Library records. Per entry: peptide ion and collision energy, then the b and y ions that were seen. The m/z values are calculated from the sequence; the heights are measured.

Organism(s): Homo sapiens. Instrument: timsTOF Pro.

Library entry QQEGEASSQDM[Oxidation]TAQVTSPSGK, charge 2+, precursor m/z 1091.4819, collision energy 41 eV
257.124	35	b2+
386.167	46	b3+
388.219	100	y4+
443.188	34	b4+
475.251	40	y5+
572.231	12	b5+
576.299	62	y6+
643.268	10	b6+
675.367	27	y7+
730.300	47	b7+
803.426	11	y8+
817.332	35	b8+
874.463	28	y9+
945.391	8	b9+
975.511	12	y10+
1060.418	28	b10+
1237.573	24	y12+
1379.538	21	b13+

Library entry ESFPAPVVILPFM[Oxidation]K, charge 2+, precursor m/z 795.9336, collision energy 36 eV
532.240	100	b5+
538.269	85	y4+
651.353	59	y5+
728.361	96	b7+
863.506	79	y7+
1059.627	28	y9+
1227.717	37	y11+

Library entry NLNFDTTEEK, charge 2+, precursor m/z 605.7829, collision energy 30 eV
276.155	58	y2+
342.177	27	b3+
405.198	58	y3+
506.246	100	y4+
604.273	77	b5+
607.293	92	y5+
722.320	41	y6+
983.432	58	y8+
1096.516	35	y9+

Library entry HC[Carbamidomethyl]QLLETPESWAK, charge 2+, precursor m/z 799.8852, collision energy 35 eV
298.097	69	b2+
404.229	35	y3+
426.155	72	b3+
539.240	53	b4+
652.324	36	b5+
717.357	54	y6+
781.366	100	b6+
818.404	69	y7+
882.414	37	b7+
947.447	72	y8+
1060.531	80	y9+
1108.509	52	b9+

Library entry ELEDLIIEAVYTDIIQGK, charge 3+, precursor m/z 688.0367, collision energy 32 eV
243.134	63	b2+
332.193	70	y3+
445.277	22	y4+
469.253	63	y8++
487.203	51	b4+
558.361	64	y5+
600.288	74	b5+
673.388	100	y6+
675.369	59	y12++
713.372	35	b6+
774.436	52	y7+
826.456	31	b7+
937.499	47	y8+
955.498	24	b8+
1026.535	29	b9+
1036.567	38	y9+
1107.604	44	y10+
1125.604	10	b10+
1236.647	17	y11+

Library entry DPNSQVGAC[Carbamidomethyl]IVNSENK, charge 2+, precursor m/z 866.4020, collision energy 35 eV
414.162	70	b4+
477.230	86	y4+
542.221	99	b5+
591.273	90	y5+
641.289	18	b6+
690.342	72	y6+
698.310	91	b7+
769.348	47	b8+
803.426	66	y7+
929.378	51	b9+
963.456	88	y8+
1034.494	53	y9+
1042.462	49	b10+
1091.515	81	y10+
1141.531	81	b11+
1190.583	100	y11+

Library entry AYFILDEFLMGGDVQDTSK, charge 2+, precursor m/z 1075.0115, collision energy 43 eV
234.145	46	y2+
235.108	89	b2+
335.193	54	y3+
382.176	41	b3+
450.219	49	y4+
495.260	60	b4+
578.278	35	y5+
608.344	40	b5+
677.346	74	y6+
723.371	100	b6+
849.395	63	y8+
852.414	37	b7+
906.416	77	y9+
999.482	50	b8+
1037.457	87	y10+
1112.566	19	b9+
1150.541	29	y11+
1243.607	65	b10+
1297.609	18	y12+
1300.628	61	b11+
1426.652	28	y13+

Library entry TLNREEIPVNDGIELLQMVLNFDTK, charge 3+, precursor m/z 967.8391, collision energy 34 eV
510.256	46	y4+
624.299	7	y5+
725.884	100	y12++
737.383	31	y6+
847.441	66	b15++
856.452	16	b7+
903.983	80	b16++
925.472	40	y16++
967.492	78	y8+
968.013	52	b17++
1023.532	69	y18++
1033.533	78	b18++
1083.067	54	b19++
1321.718	34	y11+